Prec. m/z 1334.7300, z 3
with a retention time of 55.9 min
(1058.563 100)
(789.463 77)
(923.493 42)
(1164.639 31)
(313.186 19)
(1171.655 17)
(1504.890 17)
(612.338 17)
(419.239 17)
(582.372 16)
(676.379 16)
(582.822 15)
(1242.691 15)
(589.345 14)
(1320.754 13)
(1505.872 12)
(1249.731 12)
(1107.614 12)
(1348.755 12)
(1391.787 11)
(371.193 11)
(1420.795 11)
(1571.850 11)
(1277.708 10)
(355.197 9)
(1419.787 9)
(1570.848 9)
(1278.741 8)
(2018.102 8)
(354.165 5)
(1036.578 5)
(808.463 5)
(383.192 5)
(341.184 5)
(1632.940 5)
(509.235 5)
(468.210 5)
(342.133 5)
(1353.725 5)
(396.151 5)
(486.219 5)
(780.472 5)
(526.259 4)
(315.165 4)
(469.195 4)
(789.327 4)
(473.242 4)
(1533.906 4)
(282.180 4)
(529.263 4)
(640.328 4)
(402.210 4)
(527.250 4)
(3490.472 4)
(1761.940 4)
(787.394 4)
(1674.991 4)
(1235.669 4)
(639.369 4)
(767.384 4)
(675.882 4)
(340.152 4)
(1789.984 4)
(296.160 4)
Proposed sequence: IAQLRPEDLAGLAALQELDVSNLSLQALPGDLSGLFPR isolated at M+1
Posterior probability: 85%
PTMs: none | Elemental formula: C178H294N48O56 | Cleavages seen: 20 of 37 | Protein match: Vasorin (VASN, Q6EMK4) | Position in protein: 252-289 | Taxon: Homo sapiens | Order taken from the database: I1-Q3, L4-R5, P6-E7, L15-E17, L18-D19, V20-L23, S24-Q26, P29-D31, G34-L35, F36-R38
Interpreted peaks: 282.18: internal ALP, 296.16: b3-NH3, 313.19: b3, 315.17: internal SNL, 371.19: internal LQE, 383.19: internal LPGD, 402.21: y3-NH3, 419.24: y3, 486.22: internal QELD, 582.37: b5, 582.82: b11++, 589.35: y5, 639.37: b12++, 676.38: y6, 780.47: a7, 789.46: y7, 808.46: b7, 923.49: b8, 1036.58: b9, 1058.56: y10, 1107.61: b10, 1164.64: b11, 1171.66: y11, 1242.69: y12, 1249.73: a12, 1277.71: b12, 1320.75: a13, 1348.76: b13, 1353.73: y13-NH3, 1419.79: b14, 1420.80: b14 M+1, 1570.85: y15, 1571.85: y15 M+1, 1789.98: b17, 2018.10: b19

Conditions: organism=Homo sapiens. Protease used: trypsin. Fragmentation: HCD.